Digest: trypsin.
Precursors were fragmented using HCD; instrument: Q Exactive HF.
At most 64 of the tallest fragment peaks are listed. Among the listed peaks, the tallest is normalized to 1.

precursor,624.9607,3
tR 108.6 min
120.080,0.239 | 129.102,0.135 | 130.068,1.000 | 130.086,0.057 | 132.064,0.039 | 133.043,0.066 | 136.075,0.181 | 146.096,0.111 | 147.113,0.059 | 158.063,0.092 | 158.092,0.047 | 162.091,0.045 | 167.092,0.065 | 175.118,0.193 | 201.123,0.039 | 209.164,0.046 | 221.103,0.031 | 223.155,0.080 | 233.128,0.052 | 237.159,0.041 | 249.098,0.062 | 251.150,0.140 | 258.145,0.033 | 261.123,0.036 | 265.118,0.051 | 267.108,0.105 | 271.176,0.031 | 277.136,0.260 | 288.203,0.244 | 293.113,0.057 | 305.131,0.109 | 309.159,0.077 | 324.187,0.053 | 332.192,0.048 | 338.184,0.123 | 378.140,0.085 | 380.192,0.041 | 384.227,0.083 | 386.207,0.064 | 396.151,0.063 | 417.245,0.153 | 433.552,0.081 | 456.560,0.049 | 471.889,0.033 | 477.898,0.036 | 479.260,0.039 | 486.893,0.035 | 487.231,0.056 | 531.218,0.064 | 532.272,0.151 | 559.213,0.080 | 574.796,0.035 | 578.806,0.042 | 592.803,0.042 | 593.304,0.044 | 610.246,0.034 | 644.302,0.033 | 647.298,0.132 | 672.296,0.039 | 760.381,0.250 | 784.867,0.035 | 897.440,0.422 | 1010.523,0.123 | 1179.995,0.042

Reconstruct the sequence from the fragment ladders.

The precursor has m/z 624.9607 and charge 3+, which gives a neutral mass of 1871.860 Da.

y ions, from the C-terminus, starting at water plus a proton (19.018):
y1 175.118: +156.100 = R
y2 288.203: +113.085 = L/I
y3 417.245: +129.042 = E
y4 532.272: +115.027 = D
y5 647.298: +115.026 = D
y6 760.381: +113.083 = L/I
y7 897.440: +137.059 = H
y8 1010.523: +113.083 = L/I
Whole peptide (MH+) minus the last y ion: 862.34 = an unread stretch

b series, N-terminal end first, starting from the mass of a proton (1.007):
b1 158.063: +157.056 = M with the terminal +26.02
b2 305.131: +147.068 = F

Across the two ladders, b 305.131 to the complement of y 1010.523: 558.22 = an unread stretch

Together the steps give [Delta:H(2)C(2)]-MF[558.22 Da]LHLDDELR, with each open stretch written as its mass. Leu and Ile weigh the same, so both are written L.

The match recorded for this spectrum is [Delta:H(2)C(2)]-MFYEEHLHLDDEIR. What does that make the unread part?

Gap 558.22 -> YEEH (558.207)
The peptide's calculated mass is 1871.851 Da.

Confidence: good, 90%
Annotation: y1 at 175.118, y2 at 288.203, y3 at 417.245, y4 at 532.272, y5 at 647.298, y6 at 760.381, y7 at 897.440, y8 at 1010.523, y12(2+) at 784.867, b1 at 158.063, b2 at 305.131, y1-NH3 at 158.092, y2-NH3 at 271.176, a1 at 130.068, a2 at 277.136, int(HL-CO) at 223.155, int(EH-H2O) at 249.098, int(HL) at 251.150, int(YE-CO) at 265.118, int(EH) at 267.108, int(YE) at 293.113, int(EEH-H2O) at 378.140, int(EHL) at 380.192, int(EEH) at 396.151, int(LHLD) at 479.260, int(YEEH) at 559.213, immonium F at 120.080, immonium Y at 136.075